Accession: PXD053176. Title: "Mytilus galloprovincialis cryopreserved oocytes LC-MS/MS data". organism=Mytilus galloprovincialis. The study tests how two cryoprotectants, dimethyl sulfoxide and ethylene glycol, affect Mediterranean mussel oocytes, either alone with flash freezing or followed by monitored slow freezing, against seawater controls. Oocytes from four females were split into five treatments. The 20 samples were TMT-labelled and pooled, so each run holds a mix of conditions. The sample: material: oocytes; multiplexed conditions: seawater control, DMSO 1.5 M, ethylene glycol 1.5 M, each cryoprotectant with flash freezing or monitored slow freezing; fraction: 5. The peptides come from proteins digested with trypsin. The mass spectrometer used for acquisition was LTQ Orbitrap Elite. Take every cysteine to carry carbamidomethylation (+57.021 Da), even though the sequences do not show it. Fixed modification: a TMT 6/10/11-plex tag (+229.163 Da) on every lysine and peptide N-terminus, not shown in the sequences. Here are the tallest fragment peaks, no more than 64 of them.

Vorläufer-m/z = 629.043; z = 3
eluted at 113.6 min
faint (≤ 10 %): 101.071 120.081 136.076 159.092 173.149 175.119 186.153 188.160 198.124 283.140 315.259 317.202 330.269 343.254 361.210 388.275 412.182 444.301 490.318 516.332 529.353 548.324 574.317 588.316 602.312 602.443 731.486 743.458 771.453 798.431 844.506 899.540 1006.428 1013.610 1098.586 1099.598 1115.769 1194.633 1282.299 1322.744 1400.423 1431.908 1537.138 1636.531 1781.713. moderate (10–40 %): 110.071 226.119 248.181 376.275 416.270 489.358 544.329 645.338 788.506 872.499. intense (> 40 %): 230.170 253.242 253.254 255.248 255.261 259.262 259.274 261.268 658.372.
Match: SVQNLTPQGEIIK [firm, 99%]
Modified residues: only the fixed ones; Calculated mass: 1884.1086 Da; Cleavages seen: 11 of 12; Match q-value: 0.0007; Protein match: Vitellogenin receptor (MGAL_10B056992, A0A8B6FRG8); Location: 870-882; Precursor neutral mass: 1884.107 Da
Assignments: 101.071 = Q immonium; 230.170 = whole tag; 283.140 = internal PQG; 317.202 = b1; 376.275 = y1; 388.275 = a2; 412.182 = internal PQGE; 416.270 = b2; 489.358 = y2; 516.332 = a3; 544.329 = b3; 602.443 = y3; 658.372 = b4; 731.486 = y4; 743.458 = a5; 771.453 = b5; 788.506 = y5; 844.506 = a6; 872.499 = b6; 899.540 = y6-17; 1013.610 = y7